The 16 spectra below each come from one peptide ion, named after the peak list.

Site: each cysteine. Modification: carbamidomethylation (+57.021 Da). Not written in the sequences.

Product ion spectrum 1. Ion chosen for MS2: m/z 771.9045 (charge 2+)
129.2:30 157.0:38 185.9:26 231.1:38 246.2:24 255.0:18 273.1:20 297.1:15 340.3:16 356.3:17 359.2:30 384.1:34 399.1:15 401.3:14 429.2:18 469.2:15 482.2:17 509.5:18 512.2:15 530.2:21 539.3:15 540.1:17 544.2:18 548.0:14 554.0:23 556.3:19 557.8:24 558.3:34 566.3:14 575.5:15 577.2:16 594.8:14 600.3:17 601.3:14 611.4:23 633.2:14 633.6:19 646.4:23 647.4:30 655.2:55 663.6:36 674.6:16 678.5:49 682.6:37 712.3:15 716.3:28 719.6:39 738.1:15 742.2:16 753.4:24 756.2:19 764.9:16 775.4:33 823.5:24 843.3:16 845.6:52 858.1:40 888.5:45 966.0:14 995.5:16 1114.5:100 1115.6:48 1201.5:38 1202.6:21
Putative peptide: GVGQSPEIEGETLVK, 99%
Chemical formula: C66H111N17O25
Ions assigned:
129.2 → a2 or y1-H2O
157.0 → b2
246.2 → y2
359.2 → y3
429.2 → b5
557.8 → y10^2
646.4 → y6
655.2 → b7
775.4 → y7
888.5 → y8
1114.5 → y10
1115.6 → y10+i
1201.5 → y11
1202.6 → y11+i

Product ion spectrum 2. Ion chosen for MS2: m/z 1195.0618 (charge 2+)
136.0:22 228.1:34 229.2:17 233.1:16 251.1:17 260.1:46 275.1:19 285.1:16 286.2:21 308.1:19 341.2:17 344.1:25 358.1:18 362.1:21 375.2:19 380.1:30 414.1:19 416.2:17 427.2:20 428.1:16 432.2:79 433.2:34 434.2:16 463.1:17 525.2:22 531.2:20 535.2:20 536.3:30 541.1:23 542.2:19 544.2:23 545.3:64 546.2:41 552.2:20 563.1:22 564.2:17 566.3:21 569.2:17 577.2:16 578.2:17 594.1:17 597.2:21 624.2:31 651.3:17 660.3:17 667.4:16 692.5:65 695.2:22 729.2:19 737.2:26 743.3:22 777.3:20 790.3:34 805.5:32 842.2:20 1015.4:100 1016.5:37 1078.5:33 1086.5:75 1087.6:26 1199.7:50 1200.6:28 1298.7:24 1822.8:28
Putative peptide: LNSTYSELENCGSEIFIGDLK, 90%
Chemical formula: C103H161N25O38S
Ions assigned:
136.0 → immonium Y
228.1 → b2
260.1 → y2
358.1 → y3-NH3
375.2 → y3
414.1 → y4-H2O
416.2 → b4
432.2 → y4
545.3 → y5
692.5 → y6
777.3 → b7-H2O
805.5 → y7
1078.5 → y10

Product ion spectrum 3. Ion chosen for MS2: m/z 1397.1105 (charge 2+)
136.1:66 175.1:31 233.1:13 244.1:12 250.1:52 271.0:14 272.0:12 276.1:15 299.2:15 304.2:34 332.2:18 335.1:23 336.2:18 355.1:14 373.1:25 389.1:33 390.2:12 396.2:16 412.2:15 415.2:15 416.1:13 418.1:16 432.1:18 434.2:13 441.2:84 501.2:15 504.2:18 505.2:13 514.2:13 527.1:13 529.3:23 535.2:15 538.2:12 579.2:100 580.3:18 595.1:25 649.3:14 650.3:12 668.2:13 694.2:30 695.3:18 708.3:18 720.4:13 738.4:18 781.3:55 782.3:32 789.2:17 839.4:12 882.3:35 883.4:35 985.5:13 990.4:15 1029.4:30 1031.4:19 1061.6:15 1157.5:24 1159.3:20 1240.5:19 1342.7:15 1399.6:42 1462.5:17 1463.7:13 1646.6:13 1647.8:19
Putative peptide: NYYNGVTGVDTFGTM(ox)QFTSDFQER, 90%
Chemical formula: C122H173N31O43S
Ions assigned:
136.1 → immonium Y
175.1 → y1
250.1 → a2
304.2 → y2
415.2 → y3-NH3
432.1 → y3
441.2 → b3
527.1 → a4
538.2 → b4-NH3
579.2 → y4
580.3 → y4+i
595.1 → b5-NH3
694.2 → y5
781.3 → y6
782.3 → y6+i
882.3 → y7
1029.4 → y8
1157.5 → y9
1462.5 → y12
1463.7 → y12+i

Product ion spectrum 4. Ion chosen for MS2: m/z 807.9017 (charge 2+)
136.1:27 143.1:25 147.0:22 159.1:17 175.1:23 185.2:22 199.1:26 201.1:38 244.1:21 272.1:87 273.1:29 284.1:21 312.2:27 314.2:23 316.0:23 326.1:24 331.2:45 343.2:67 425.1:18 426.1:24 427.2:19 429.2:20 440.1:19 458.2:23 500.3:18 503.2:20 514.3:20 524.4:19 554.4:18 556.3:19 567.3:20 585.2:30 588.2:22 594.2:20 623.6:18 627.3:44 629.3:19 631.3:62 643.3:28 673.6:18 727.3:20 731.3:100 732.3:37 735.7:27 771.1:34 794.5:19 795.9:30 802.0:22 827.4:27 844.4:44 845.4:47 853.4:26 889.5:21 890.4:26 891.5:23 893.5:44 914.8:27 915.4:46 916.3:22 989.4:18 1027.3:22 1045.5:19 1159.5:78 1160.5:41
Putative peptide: AAEAIDEALGGNGDALK, 99%
Chemical formula: C67H111N19O27
Ions assigned:
143.1 → b2
147.0 → y1
244.1 → a3
272.1 → b3
314.2 → y3-NH3
331.2 → y3
343.2 → b4
429.2 → y4-NH3
458.2 → y10^2
503.2 → y5
731.3 → y8
732.3 → y8+i
827.4 → y9-NH3
844.4 → y9
915.4 → y10
916.3 → y10+i
1159.5 → y12
1160.5 → y12+i

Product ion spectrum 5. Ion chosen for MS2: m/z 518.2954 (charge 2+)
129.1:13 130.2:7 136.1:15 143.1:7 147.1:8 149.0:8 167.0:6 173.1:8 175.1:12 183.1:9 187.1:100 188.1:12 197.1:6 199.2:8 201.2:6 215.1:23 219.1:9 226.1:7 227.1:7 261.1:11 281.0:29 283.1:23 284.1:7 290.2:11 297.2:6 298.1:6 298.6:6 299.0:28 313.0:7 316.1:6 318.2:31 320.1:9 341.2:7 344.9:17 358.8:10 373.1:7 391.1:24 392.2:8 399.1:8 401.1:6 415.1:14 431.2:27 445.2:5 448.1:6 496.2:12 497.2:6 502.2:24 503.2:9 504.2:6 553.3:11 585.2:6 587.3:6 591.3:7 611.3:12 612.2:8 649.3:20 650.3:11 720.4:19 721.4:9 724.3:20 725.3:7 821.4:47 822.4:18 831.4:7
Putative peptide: TLTAFAIGNK, 99%
Chemical formula: C47H78N12O14
Ions assigned:
129.1 → y1-H2O
147.1 → y1
187.1 → a2
197.1 → b2-H2O
215.1 → b2
261.1 → y2
298.1 → b3-H2O
316.1 → b3
318.2 → y3
431.2 → y4
502.2 → y5
503.2 → y5+i
587.3 → b6-H2O
649.3 → y6
720.4 → y7
721.4 → y7+i
821.4 → y8
822.4 → y8+i

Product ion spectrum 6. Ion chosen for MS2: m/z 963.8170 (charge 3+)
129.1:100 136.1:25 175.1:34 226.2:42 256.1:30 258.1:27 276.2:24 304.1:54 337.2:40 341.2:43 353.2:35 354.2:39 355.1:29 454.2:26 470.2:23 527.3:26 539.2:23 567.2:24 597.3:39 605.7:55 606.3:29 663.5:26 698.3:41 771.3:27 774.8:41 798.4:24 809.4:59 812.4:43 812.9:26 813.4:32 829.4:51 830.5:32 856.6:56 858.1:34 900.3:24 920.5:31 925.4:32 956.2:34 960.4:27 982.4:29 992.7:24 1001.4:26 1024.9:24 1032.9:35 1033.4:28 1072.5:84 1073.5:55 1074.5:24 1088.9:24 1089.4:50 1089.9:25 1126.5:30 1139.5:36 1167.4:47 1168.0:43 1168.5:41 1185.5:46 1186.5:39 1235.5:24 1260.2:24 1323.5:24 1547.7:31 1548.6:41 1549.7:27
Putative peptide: QDKPSWVTAEVTPQHLFLNTSAYEK, 99%
Chemical formula: C131H197N33O41
Ions assigned:
129.1 → y1-H2O
136.1 → immonium Y
258.1 → y2-H2O
276.2 → y2
354.2 → b3-H2O
539.2 → b5-NH3
597.3 → y5
698.3 → y6
774.8 → y13^2
812.4 → y7
925.4 → y8
1024.9 → y18^2
1072.5 → y9
1073.5 → y9+i
1167.4 → y20^2
1185.5 → y10
1186.5 → y10+i
1323.5 → y23^2
1547.7 → y13

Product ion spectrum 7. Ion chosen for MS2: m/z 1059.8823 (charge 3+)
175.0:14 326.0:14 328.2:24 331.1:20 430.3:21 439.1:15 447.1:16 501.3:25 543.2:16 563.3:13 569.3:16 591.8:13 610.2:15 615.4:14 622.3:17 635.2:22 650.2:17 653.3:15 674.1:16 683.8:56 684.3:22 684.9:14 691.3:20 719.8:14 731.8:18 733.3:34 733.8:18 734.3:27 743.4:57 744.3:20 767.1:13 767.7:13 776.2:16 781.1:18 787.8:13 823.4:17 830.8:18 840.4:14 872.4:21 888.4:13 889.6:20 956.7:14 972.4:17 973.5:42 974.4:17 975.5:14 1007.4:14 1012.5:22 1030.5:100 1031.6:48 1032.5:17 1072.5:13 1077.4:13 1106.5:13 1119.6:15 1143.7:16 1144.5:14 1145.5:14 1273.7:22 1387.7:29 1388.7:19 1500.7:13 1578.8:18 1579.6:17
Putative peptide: VM(ox)IEAVENHTPEVIVIDEIGTELEALAAR, 90%
Chemical formula: C138H229N35O48S
Ions assigned:
175.0 → y1
430.3 → y4
501.3 → y5
683.8 → b12^2
733.3 → b13^2
743.4 → y7
744.3 → y7+i
781.1 → b14-H2O^2
840.4 → y23^3
872.4 → y8
973.5 → y9
974.4 → y9+i
1012.5 → y10-H2O
1030.5 → y10
1031.6 → y10+i
1143.7 → y11
1144.5 → y11+i
1387.7 → y13
1388.7 → y13+i
1500.7 → y14
1578.8 → b14
1579.6 → b14+i

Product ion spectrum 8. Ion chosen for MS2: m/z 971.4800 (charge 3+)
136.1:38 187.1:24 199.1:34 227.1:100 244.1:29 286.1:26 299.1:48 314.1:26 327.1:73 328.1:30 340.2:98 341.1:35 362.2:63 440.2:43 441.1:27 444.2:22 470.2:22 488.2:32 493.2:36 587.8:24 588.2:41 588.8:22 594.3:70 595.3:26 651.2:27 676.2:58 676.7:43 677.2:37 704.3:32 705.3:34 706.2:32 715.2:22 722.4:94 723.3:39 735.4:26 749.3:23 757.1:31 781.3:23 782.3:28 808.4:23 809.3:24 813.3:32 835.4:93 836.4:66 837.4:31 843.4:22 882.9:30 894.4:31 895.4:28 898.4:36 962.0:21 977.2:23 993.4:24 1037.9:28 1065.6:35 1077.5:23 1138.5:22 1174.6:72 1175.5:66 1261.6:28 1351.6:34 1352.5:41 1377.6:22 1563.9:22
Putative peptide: YYLLSNGTPEIVGEDSPELIQTMTNK, 90%
Chemical formula: C128H202N30O45S
Ions assigned:
136.1 → immonium Y
244.1 → y2-NH3
299.1 → a2
327.1 → b2
362.2 → y3
440.2 → b3
493.2 → y4
587.8 → y10^2
594.3 → y5
595.3 → y5+i
704.3 → b13^2
722.4 → y6
723.3 → y6+i
782.3 → y14^2
835.4 → y7
894.4 → b8-H2O
1077.5 → y9
1138.5 → b10
1174.6 → y10
1175.5 → y10+i
1261.6 → y11

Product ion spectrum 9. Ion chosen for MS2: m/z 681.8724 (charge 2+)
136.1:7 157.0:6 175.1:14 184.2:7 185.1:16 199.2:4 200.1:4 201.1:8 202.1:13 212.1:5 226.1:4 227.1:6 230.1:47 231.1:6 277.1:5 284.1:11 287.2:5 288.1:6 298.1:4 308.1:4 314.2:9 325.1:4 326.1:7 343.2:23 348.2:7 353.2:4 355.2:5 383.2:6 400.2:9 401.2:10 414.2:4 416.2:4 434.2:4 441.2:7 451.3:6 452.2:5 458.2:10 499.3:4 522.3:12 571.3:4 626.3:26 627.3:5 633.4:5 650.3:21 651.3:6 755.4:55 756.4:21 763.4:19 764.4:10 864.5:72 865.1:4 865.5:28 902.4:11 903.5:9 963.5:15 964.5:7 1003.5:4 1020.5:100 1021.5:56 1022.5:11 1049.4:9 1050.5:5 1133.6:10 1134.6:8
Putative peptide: NDIGVTIQAYLR, 99%
Chemical formula: C60H99N17O19
Ions assigned:
136.1 → immonium Y
157.0 → y1-H2O
175.1 → y1
202.1 → a2
212.1 → b2-H2O
230.1 → b2
288.1 → y2
325.1 → b3-H2O
326.1 → b3-NH3
343.2 → b3
383.2 → b4-NH3
400.2 → b4
434.2 → y3-NH3
451.3 → y3
499.3 → b5
522.3 → y4
633.4 → y5-NH3
650.3 → y5
651.3 → y5+i
763.4 → y6
764.4 → y6+i
864.5 → y7
963.5 → y8
964.5 → y8+i
1003.5 → y9-NH3
1020.5 → y9
1021.5 → y9+i
1133.6 → y10
1134.6 → y10+i

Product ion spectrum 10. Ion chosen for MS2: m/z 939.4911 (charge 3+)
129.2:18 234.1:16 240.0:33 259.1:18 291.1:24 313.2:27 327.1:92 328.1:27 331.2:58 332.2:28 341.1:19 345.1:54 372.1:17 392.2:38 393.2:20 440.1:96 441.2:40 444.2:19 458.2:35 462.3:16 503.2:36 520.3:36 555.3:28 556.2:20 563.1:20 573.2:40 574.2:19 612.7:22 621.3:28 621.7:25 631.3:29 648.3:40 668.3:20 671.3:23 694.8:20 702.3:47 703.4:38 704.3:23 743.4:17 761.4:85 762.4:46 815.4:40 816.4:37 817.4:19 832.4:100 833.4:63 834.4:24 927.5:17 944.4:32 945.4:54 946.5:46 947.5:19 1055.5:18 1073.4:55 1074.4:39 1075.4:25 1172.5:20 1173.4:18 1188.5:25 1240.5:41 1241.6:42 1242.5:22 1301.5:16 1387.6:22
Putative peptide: (ac)-SQSIDIPKVDDFLEELLAIQQTGSK, 99%
Chemical formula: C124H202N30O44
Ions assigned:
234.1 → y2
240.0 → b2-H2O
291.1 → y3
327.1 → b3-H2O
345.1 → b3
392.2 → y4
440.1 → b4-H2O
458.2 → b4
503.2 → y5-NH3
520.3 → y5
555.3 → b5-H2O
563.1 → b10^2
573.2 → b5
574.2 → b5+i
621.3 → b11^2
631.3 → y6-NH3
648.3 → y6
668.3 → b6-H2O
694.8 → b12^2
761.4 → y7
762.4 → y7+i
815.4 → b14^2
832.4 → y8
833.4 → y8+i
927.5 → y9-H2O or b16-H2O^2
945.4 → y9
1240.5 → b11
1387.6 → b12

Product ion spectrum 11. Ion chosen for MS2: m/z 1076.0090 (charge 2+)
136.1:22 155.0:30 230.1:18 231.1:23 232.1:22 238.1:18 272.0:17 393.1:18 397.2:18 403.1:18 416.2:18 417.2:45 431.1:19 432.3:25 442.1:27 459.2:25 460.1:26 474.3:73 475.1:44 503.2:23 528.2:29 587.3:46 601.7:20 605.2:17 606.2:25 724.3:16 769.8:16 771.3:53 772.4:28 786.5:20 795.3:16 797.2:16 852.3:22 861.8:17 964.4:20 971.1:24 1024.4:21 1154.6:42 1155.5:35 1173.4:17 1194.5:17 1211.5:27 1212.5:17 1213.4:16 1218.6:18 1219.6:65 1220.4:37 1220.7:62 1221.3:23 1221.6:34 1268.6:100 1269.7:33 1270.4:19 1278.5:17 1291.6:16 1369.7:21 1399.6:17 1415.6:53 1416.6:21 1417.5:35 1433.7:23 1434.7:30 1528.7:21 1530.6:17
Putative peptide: TENDYLFGGPGNDALIGGQGR, 99%
Chemical formula: C92H139N27O33
Ions assigned:
136.1 → immonium Y
231.1 → b2
232.1 → y2
417.2 → y4
442.1 → b4-H2O
460.1 → b4
474.3 → y5
587.3 → y6
605.2 → b5-H2O
606.2 → b5-NH3 or y13^2
771.3 → y8
772.4 → y8+i
1154.6 → y12
1155.5 → y12+i
1194.5 → y13-NH3
1211.5 → y13
1212.5 → y13+i
1268.6 → y14
1269.7 → y14+i
1415.6 → y15
1416.6 → y15+i
1528.7 → y16

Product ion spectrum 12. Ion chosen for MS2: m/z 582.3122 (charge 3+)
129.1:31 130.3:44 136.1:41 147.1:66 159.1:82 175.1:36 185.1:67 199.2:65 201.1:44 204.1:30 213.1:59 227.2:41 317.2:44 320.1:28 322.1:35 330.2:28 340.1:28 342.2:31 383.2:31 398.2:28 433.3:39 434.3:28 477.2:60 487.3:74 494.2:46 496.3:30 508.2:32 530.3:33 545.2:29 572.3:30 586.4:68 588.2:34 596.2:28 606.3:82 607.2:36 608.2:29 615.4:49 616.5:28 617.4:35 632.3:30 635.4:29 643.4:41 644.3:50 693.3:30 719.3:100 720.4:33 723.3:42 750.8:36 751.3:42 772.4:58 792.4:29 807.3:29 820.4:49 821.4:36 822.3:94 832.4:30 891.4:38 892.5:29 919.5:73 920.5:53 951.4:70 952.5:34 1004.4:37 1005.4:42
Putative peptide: GATVADGASATVGNITIAR, 90%
Chemical formula: C72H125N23O27
Ions assigned:
129.1 → b2
175.1 → y1
508.2 → y10^2
572.3 → b7
643.4 → b8 or b15^2
750.8 → b17^2

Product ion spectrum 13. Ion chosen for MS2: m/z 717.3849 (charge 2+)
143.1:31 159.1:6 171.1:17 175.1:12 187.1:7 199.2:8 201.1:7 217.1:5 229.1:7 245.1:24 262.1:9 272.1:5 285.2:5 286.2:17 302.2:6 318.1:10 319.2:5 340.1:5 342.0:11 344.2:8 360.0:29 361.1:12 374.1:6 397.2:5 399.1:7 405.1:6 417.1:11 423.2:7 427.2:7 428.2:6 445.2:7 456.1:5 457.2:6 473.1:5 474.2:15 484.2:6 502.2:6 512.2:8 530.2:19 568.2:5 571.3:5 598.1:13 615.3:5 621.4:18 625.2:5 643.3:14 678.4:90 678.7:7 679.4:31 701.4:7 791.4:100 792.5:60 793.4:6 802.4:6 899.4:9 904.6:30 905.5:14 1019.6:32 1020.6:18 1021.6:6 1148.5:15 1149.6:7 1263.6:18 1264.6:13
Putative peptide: GIDEDILGFLVSR, 99%
Chemical formula: C64H104N16O21
Ions assigned:
143.1 → a2
171.1 → b2
175.1 → y1
245.1 → y2-NH3
262.1 → y2
286.2 → b3
344.2 → y3-NH3
397.2 → b4-H2O
457.2 → y4-NH3
474.2 → y4
502.2 → a5
512.2 → b5-H2O
530.2 → b5
615.3 → a6
621.4 → y5
625.2 → b6-H2O
643.3 → b6
678.4 → y6
791.4 → y7
792.5 → y7+i
904.6 → y8
905.5 → y8+i
1019.6 → y9
1020.6 → y9+i
1148.5 → y10
1149.6 → y10+i
1263.6 → y11
1264.6 → y11+i

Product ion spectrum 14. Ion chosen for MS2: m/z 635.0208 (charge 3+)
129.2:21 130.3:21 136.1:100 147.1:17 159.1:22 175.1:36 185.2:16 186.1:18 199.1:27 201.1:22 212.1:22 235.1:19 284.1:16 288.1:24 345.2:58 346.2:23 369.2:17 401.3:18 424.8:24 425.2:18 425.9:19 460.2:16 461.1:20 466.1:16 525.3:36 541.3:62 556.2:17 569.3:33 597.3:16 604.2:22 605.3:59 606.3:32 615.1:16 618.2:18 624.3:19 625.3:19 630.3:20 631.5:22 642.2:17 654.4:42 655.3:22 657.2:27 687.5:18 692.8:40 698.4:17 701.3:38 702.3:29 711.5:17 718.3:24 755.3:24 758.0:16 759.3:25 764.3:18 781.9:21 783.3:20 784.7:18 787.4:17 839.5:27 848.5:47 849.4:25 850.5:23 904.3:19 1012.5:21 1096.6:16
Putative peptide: LKPNLAEAYGQIGM(ox)ILR, 99%
Chemical formula: C85H143N23O24S
Ions assigned:
136.1 → immonium Y
175.1 → y1
201.1 → y3^2
288.1 → y2
401.3 → y3
569.3 → y10^2
605.3 → y5
718.3 → y6
783.3 → y14^2

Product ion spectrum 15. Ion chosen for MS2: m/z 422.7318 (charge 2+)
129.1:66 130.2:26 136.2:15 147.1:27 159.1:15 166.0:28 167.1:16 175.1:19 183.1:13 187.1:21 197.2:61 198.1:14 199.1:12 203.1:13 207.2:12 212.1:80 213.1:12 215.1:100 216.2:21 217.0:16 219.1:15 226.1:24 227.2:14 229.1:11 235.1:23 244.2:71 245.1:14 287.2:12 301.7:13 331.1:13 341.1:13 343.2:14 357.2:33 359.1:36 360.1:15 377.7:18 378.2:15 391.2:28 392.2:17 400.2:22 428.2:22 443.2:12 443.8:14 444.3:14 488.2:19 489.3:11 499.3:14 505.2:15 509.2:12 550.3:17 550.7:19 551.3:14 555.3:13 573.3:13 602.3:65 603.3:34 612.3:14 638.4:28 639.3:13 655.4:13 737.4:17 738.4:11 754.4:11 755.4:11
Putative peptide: EIPNFPK, 98%
Chemical formula: C40H61N9O11
Ions assigned:
129.1 → y1-H2O
147.1 → y1
215.1 → a2
244.2 → y2
391.2 → y3
505.2 → y4
602.3 → y5
603.3 → y5+i

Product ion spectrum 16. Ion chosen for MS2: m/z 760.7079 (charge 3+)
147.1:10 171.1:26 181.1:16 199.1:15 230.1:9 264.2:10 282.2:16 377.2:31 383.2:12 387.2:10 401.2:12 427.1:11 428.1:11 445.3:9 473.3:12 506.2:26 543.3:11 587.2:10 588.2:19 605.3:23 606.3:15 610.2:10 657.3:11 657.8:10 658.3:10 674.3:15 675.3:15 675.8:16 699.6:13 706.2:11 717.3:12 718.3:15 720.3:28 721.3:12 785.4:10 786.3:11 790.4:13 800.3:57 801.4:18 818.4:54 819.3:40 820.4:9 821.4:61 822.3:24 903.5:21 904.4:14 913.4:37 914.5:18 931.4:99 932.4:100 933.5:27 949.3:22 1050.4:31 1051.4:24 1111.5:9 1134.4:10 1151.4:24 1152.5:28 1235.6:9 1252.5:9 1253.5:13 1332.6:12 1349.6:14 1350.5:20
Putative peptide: KGTSVDETLPTTTQTDVETEK, 99%
Chemical formula: C94H158N24O41
Ions assigned:
147.1 → y1
377.2 → y3
473.3 → b5
506.2 → y4
588.2 → b6
605.3 → y5
657.3 → b13-H2O^2
675.8 → y12^2
717.3 → b7
720.3 → y6
721.3 → y6+i
800.3 → b8-H2O
818.4 → b8
821.4 → y7
822.3 → y7+i
903.5 → a9
913.4 → b9-H2O
914.5 → b9-H2O+i
931.4 → b9
932.4 → y8-NH3
933.5 → y8-NH3+i
949.3 → y8
1050.4 → y9
1051.4 → y9+i
1111.5 → b11-H2O
1151.4 → y10
1252.5 → y11
1349.6 → y12

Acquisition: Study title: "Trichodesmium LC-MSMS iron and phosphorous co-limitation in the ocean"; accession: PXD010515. The sample material stems from Trichodesmium erythraeum IMS101. Enzymatic digestion was performed using trypsin. The instrument in this experiment was Orbitrap Fusion. Fragment m/z values are accurate only to about 0.5.